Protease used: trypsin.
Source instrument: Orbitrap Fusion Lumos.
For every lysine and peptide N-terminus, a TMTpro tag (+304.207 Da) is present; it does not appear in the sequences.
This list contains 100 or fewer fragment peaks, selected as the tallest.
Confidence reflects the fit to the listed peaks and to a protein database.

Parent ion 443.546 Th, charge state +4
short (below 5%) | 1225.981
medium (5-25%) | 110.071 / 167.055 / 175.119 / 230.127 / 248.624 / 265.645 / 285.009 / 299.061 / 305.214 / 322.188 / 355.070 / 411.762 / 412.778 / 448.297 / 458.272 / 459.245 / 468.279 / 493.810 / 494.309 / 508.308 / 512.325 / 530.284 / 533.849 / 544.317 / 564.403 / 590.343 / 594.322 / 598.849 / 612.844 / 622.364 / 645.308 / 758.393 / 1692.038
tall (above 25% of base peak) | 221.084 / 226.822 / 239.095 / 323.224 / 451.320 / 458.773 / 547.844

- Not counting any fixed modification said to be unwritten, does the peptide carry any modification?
  The answer is no.

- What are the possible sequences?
  SKAQALLK
Certainty: 0.99

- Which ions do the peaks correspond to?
  451.320  y1
547.844  b5 2+
512.325  b4 2+
412.778  b2 2+
564.403  y2
448.297  b3 2+
305.214  intact tag

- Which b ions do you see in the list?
  b2, b3, b4 and b5.

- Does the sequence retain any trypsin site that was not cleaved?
  1 skipped, after K2.